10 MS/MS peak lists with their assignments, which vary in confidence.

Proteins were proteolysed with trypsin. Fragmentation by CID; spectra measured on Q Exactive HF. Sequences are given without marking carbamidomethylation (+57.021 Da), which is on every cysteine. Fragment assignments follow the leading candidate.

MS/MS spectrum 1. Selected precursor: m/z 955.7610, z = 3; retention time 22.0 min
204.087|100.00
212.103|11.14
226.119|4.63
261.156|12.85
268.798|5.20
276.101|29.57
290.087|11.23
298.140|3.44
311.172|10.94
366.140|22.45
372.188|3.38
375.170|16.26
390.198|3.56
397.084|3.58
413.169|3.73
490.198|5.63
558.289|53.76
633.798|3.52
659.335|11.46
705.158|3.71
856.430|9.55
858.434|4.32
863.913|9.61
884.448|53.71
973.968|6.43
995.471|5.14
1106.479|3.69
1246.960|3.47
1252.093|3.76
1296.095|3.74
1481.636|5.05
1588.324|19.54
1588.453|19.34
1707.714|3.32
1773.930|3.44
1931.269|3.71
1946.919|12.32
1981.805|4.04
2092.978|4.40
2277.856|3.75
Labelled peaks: 261.156 -> y2 +NK | 390.198 -> y3 +E | 558.289 -> y5 +PA | 659.335 -> y6 +T | 884.448 -> y8 +PQ | 995.471 -> y17++ | 276.101 -> b2 +M[Oxidation]Q | 375.170 -> b3 +V | 490.198 -> b4 +D | 1981.805 -> b16 | 372.188 -> y3-H2O | 212.103 -> b2-CH4SO | 311.172 -> b3-CH4SO | 226.119 -> int(QP) | 298.140 -> int(PAE)
Proposed peptide: M[Oxidation]QVDQEEPHTEEQQQQPQTPAENK
Probability: 0.90
Modifications: oxidation on M1
Intensity explained: 46%

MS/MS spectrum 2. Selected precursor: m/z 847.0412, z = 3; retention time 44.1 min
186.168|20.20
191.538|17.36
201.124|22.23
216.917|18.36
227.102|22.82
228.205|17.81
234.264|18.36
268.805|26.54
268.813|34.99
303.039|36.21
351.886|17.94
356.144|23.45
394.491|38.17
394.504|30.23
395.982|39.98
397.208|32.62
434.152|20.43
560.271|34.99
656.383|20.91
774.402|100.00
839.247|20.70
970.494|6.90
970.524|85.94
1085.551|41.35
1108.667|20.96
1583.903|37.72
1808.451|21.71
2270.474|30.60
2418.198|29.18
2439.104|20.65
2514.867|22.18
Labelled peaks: 397.208 -> y3 +SYK | 560.271 -> y4 +Y | 774.402 -> y6 +TL | 970.524 -> y8 +PV | 1085.551 -> y9 +D | 201.124 -> b2 +SL | 356.144 -> int(PEE)
Proposed peptide: SLPEES[Phospho]GEETDTVDPVTLYSYK
Probability: 0.50
Other contenders: SLPEESGEET[Phospho]DTVDPVTLYSYK (0.20); SLPEESGEETDT[Phospho]VDPVTLYSYK (0.15)
Localization is not certain.

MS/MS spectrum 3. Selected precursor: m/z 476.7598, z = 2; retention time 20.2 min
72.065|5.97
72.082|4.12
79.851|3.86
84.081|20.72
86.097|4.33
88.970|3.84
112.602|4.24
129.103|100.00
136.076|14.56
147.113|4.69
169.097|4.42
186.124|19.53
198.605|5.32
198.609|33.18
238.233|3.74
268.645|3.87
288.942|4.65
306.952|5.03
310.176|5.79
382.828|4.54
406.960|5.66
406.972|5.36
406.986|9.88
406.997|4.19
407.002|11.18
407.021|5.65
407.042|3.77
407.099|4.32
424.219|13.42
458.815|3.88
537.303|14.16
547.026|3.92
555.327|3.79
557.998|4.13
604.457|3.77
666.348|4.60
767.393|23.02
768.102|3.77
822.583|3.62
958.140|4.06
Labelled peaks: 147.113 -> y1 +K | 310.176 -> y2 +Y | 666.348 -> y5 +IQD | 129.103 -> y1-H2O | 84.081 -> K-NH3 immonium | 86.097 -> L/I immonium | 136.076 -> Y immonium
Proposed peptide: KTGIQDYK
Probability: 0.65
Other contenders: KGTIQDYK (0.10)
The order of two neighbouring residues is in doubt.

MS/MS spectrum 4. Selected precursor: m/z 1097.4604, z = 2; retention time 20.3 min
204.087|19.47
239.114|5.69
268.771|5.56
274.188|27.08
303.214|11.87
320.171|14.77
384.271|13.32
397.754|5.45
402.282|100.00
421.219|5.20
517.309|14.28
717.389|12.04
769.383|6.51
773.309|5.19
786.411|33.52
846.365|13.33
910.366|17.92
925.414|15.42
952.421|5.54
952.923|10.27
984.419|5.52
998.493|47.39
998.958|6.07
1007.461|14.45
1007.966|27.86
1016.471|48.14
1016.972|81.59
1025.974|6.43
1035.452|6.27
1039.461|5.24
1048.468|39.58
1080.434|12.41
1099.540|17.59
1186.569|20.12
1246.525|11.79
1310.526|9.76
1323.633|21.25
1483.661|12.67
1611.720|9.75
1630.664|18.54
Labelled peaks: 303.214 -> y2 +RK | 402.282 -> y3 +V | 517.309 -> y4 +D | 717.389 -> y6 +AE | 773.309 -> b6 | 910.366 -> b7 +H | 1310.526 -> b11 | 384.271 -> y3-H2O | 786.411 -> y7-H3PO4 | 998.493 -> y9-H3PO4 | 1099.540 -> y10-H3PO4 | 1186.569 -> y11-H3PO4 | 1323.633 -> y12-H3PO4 | 1483.661 -> y13-H3PO4 | 1611.720 -> y14-H3PO4 | 925.414 -> y16-H3PO4++ | 320.171 -> b3-CH4SO | 421.219 -> b4-CH4SO | 846.365 -> b7-CH4SO | 1080.434 -> b9-H2O | 1246.525 -> b11-CH4SO | 1048.468 -> precursor-H3PO4++ | 239.114 -> int(HT)
Proposed peptide: VM[Oxidation]HTQCHSTPDS[Phospho]AEDVRK
Probability: 0.99
Modifications: oxidation on M2 and phosphorylation on S12
Intensity explained: 61%

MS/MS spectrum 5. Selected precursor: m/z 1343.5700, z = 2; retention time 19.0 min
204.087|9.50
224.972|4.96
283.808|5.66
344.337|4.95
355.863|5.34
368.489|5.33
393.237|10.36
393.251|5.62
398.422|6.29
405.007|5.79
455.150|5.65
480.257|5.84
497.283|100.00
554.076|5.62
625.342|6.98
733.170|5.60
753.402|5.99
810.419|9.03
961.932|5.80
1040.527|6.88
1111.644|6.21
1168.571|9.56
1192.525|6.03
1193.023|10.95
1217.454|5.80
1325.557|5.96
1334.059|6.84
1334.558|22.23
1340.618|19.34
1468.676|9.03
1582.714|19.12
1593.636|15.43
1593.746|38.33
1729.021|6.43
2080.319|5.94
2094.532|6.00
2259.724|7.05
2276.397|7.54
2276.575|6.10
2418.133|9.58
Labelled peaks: 497.283 -> y4 | 625.342 -> y5 +Q | 753.402 -> y6 +Q | 810.419 -> y7 +G | 1168.571 -> y10 +ETQ | 1340.618 -> y12 +GD | 1468.676 -> y13 +Q | 1582.714 -> y14 +N | 480.257 -> y4-NH3 | 1334.558 -> precursor-H2O++
Proposed peptide: EDDNEEDKENQGDETQGQQPPQR
Probability: 0.90
Modifications: none
Intensity explained: 47%

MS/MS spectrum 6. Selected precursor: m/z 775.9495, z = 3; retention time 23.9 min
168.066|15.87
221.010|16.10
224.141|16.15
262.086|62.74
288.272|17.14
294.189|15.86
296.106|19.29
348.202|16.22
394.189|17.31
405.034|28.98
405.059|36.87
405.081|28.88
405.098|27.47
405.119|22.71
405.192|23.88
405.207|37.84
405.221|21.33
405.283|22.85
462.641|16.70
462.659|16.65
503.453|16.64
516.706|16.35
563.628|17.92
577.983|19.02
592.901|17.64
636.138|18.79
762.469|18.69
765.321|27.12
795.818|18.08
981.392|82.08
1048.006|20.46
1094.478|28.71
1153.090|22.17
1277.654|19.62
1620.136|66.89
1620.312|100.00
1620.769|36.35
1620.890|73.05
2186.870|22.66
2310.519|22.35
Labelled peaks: 765.321 -> y6 | 981.392 -> y8 +TD | 1094.478 -> y9 +L | 262.086 -> b2 +TC
Proposed peptide: TCY[Phospho]DSEDSGHLTDSECNQK
Probability: 0.35
Other contenders: TCYDS[Phospho]EDSGHLTDSECNQK (0.15); TCYDSEDS[Phospho]GHLTDSECNQK (0.10)
Localization is not certain.

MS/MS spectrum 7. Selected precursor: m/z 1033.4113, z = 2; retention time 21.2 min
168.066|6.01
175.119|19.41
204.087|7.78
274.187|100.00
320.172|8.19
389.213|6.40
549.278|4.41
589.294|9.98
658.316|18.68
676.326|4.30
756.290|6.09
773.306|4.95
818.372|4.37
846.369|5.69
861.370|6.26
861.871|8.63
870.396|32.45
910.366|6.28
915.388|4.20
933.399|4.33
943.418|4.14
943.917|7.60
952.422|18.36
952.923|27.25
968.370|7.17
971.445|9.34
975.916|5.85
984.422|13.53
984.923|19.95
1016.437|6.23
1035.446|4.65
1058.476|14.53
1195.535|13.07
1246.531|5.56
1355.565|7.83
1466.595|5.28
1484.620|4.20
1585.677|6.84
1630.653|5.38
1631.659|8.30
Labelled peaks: 175.119 -> y1 +R | 274.187 -> y2 +V | 389.213 -> y3 +D | 589.294 -> y5 +AE | 756.290 -> y6 +S[Phospho] | 968.370 -> y8 +PD | 773.306 -> b6 | 910.366 -> b7 +H | 658.316 -> y6-H3PO4 | 870.396 -> y8-H3PO4 | 971.445 -> y9-H3PO4 | 1058.476 -> y10-H3PO4 | 1195.535 -> y11-H3PO4 | 1355.565 -> y12-H3PO4 | 861.370 -> y15-H3PO4++ | 320.172 -> b3-CH4SO | 549.278 -> b5-CH4SO | 846.369 -> b7-CH4SO | 933.399 -> b8-CH4SO | 1246.531 -> b11-CH4SO | 984.422 -> precursor-H3PO4++ | 861.871 -> y15-H3PO4++ iso1 | 984.923 -> precursor-H3PO4++ iso1
Proposed peptide: VM[Oxidation]HTQCHSTPDS[Phospho]AEDVR
Probability: 0.99
Modifications: oxidation on M2 and phosphorylation on S12
Intensity explained: 72%

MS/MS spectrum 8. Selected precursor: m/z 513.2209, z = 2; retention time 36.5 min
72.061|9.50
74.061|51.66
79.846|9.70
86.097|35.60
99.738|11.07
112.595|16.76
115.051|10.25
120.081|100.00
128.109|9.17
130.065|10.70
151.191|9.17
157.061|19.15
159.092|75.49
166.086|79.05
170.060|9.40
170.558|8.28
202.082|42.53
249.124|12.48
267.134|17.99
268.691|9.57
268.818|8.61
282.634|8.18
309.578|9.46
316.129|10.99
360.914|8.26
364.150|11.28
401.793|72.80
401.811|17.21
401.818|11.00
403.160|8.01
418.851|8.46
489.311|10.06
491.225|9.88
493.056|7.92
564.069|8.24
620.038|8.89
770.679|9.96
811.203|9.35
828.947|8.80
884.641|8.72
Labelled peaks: 202.082 -> b2 +NS | 316.129 -> b3 +N | 403.160 -> b4 +S | 74.061 -> T immonium
Proposed peptide: NSNSEMTSR
Probability: 0.90
Modifications: none
Intensity explained: 14%

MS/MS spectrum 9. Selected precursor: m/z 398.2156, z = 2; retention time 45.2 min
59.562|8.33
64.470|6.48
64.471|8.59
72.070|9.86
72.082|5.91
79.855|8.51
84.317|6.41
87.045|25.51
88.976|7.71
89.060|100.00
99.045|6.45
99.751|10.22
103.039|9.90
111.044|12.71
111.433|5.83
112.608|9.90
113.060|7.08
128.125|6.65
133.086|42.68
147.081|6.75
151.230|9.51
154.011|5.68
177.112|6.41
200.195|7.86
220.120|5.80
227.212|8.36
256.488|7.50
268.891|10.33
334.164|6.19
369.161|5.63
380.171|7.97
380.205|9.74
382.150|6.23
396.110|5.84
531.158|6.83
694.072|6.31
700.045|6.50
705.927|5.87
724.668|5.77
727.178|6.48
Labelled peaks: no ion series assigned
Proposed peptide: none found

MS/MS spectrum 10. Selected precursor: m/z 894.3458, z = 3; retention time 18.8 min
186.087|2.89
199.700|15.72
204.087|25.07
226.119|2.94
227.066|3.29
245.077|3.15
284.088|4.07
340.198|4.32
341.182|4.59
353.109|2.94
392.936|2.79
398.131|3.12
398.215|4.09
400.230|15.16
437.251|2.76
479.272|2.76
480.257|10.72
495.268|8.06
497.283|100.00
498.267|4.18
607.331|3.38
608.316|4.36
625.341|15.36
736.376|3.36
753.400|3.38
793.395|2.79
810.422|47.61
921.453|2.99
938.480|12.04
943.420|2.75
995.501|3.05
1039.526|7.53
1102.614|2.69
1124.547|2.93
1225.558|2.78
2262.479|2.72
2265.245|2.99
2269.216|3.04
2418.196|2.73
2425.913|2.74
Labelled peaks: 810.422 -> y6 | 793.395 -> y6-NH3 | 921.453 -> y7-H2O
Proposed peptide: YTDQS[Phospho]GEEEEDYESEEQLQHR
Probability: 0.15
Other contenders: YTDQSGEEEEDY[Phospho]ESEEQLQHR (0.15); YTDQSGEEEEDYES[Phospho]EEQLQHR (0.10); YT[Phospho]DQSGEEEEDYESEEQLQHR (0.05)
Localization is not certain.